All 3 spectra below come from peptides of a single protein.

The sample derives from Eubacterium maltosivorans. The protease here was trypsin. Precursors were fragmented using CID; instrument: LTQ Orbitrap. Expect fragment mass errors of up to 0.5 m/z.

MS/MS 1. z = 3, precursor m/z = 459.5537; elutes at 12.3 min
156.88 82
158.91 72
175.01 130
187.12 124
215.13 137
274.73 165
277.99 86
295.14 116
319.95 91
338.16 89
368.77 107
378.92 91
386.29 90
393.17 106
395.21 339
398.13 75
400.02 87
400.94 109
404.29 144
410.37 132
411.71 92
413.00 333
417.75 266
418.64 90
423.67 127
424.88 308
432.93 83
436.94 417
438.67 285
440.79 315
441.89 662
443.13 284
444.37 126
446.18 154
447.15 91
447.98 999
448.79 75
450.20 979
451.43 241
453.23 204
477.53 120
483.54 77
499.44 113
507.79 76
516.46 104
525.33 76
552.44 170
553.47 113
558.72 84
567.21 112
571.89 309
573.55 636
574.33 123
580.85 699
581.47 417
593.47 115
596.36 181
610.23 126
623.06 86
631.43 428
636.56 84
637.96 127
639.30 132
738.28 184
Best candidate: HISGTGGQSDYVR - 99%
Explained peaks:
156.88 82 ?
158.91 72 ?
175.01 130 y1+
187.12 124 ?
215.13 137 ?
274.73 165 ?
277.99 86 ?
295.14 116 ?
319.95 91 ?
338.16 89 b3+
368.77 107 ?
378.92 91 ?
386.29 90 ?
393.17 106 ?
395.21 339 b4+
398.13 75 ?
400.02 87 ?
400.94 109 ?
404.29 144 ?
410.37 132 ?
411.71 92 ?
413.00 333 y7++ or b9++
417.75 266 ?
418.64 90 ?
423.67 127 ?
424.88 308 ?
432.93 83 ?
436.94 417 y3+
438.67 285 ?
440.79 315 ?
441.89 662 ?
443.13 284 ?
444.37 126 ?
446.18 154 ?
447.15 91 ?
447.98 999 ?
448.79 75 ?
450.20 979 ?
451.43 241 ?
453.23 204 ?
477.53 120 ?
483.54 77 ?
499.44 113 ?
507.79 76 ?
516.46 104 ?
525.33 76 ?
552.44 170 b11++ or y4+
553.47 113 ?
558.72 84 ?
567.21 112 ?
571.89 309 ?
573.55 636 ?
574.33 123 ?
580.85 699 ?
581.47 417 ?
593.47 115 ?
596.36 181 ?
610.23 126 b7+
623.06 86 ?
631.43 428 ?
636.56 84 ?
637.96 127 ?
639.30 132 y5+
738.28 184 b8+

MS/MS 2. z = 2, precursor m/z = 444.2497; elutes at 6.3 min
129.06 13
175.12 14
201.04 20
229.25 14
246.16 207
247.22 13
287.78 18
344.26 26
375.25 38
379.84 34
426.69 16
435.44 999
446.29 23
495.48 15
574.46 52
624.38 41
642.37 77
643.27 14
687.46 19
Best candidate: EALKAEAR - 99%
Explained peaks:
129.06 13 ?
175.12 14 y1+
201.04 20 b2+
229.25 14 ?
246.16 207 y2+
247.22 13 ?
287.78 18 ?
344.26 26 y6++
375.25 38 y3+
379.84 34 y7++
426.69 16 ?
435.44 999 precursor-H2O++
446.29 23 y4+
495.48 15 ?
574.46 52 y5+
624.38 41 b6-H2O+
642.37 77 b6+
643.27 14 b6+ isotope
687.46 19 ?

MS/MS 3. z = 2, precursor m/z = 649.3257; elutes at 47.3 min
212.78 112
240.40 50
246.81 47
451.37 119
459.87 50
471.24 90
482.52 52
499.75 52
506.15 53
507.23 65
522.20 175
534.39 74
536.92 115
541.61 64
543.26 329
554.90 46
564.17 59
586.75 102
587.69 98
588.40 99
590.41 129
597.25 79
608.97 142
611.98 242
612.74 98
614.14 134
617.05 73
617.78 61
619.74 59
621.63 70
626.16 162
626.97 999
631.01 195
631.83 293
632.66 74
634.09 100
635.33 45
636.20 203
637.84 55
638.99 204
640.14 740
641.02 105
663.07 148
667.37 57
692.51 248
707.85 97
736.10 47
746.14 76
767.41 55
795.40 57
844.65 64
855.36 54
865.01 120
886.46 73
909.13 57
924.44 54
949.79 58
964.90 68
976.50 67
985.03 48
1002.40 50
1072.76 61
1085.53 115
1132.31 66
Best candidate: IVTEYGIAEM(ox)R - 99%
Explained peaks:
212.78 112 ?
240.40 50 ?
246.81 47 ?
451.37 119 y3+
459.87 50 ?
471.24 90 ?
482.52 52 ?
499.75 52 ?
506.15 53 ?
507.23 65 ?
522.20 175 y4+
534.39 74 ?
536.92 115 ?
541.61 64 ?
543.26 329 y9++
554.90 46 ?
564.17 59 ?
586.75 102 ?
587.69 98 ?
588.40 99 b5-H2O+
590.41 129 ?
597.25 79 ?
608.97 142 ?
611.98 242 ?
612.74 98 ?
614.14 134 ?
617.05 73 ?
617.78 61 ?
619.74 59 ?
621.63 70 ?
626.16 162 ?
626.97 999 ?
631.01 195 ?
631.83 293 ?
632.66 74 ?
634.09 100 ?
635.33 45 ?
636.20 203 ?
637.84 55 ?
638.99 204 ?
640.14 740 precursor-H2O++
641.02 105 ?
663.07 148 ?
667.37 57 ?
692.51 248 y6+
707.85 97 ?
736.10 47 ?
746.14 76 ?
767.41 55 ?
795.40 57 ?
844.65 64 ?
855.36 54 y7+
865.01 120 ?
886.46 73 ?
909.13 57 ?
924.44 54 ?
949.79 58 ?
964.90 68 ?
976.50 67 b9+
985.03 48 ?
1002.40 50 ?
1072.76 61 ?
1085.53 115 y9+
1132.31 66 ?

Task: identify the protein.
4-hydroxybutyrate--acetyl-CoA CoA transferase (CPZ25_019435, A0A4P9CCM4).

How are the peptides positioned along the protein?
HISGTGGQSDYVR (331-343), IVTEYGIAEMR (389-399), EALKAEAR (420-427).

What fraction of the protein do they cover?
32 of its 433 residues (7%).